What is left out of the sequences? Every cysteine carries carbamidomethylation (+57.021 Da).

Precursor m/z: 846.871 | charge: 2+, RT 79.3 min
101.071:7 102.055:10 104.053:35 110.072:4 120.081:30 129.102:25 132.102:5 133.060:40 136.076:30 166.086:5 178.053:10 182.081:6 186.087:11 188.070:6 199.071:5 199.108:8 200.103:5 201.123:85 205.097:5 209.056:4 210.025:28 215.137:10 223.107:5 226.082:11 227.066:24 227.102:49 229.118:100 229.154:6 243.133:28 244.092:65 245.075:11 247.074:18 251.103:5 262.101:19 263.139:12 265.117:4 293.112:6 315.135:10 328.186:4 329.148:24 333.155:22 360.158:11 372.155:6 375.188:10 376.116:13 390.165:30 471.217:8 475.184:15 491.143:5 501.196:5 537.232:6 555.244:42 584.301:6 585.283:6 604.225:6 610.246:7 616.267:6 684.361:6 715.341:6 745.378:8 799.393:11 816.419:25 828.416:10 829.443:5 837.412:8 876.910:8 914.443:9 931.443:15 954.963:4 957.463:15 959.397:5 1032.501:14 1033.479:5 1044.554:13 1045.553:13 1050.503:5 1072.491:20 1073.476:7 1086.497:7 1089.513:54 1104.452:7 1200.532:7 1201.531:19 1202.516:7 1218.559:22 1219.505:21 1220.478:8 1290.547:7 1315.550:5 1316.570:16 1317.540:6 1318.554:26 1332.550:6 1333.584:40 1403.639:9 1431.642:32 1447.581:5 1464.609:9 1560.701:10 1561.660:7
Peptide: DLMDEGTDARDVLEN
Estimated confidence: near certain, 99%
Modifications: none | Calculated mass: 1691.7308 Da | Explained intensity: 54% | Bond coverage: 13 of 14 | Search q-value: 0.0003 | Termini: one end was not made by the enzyme | Order not shown by the fragments: D1-L2
Identified fragments:
b_2	229.118
a_2	201.123
y_2-H2O	244.092
y_10	1089.513
y_12	1333.584
y_1	133.060
imm M	104.053
b_13	1431.642
int(LE)	243.133
b_12	1318.554
y_7	816.419
y_11	1218.559
y_10-NH3	1072.491
y_2	262.101
y_11-NH3	1201.531
int(MD)	247.074
y_12-NH3	1316.570
y_8	931.443
b_4	475.184
y_9	1032.501
int(MDE)	376.116
y_2-NH3	245.075
b_3	360.158
y_7-NH3	799.393
y_3	375.188
int(LE-CO)	215.137
imm E	102.055
a_13	1403.639
y_13	1464.609
y_6	745.378
b_11^2	610.246
b_10	1104.452
y_11-H2O	1200.532
b_5	604.225
y_13-NH3	1447.581
int(DVL)	328.186

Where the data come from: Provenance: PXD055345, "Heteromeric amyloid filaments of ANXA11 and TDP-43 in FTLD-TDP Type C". Organism(s): Homo sapiens. Sample conditions: material: prefrontal cortex, sarkosyl-insoluble filament extract; clinical group: FTLD-TDP type C; extract: sarkosyl-insoluble, chymotrypsin digest; fraction: 1. Peptides were generated by digestion with chymotrypsin. Measured on Q Exactive Plus (HCD).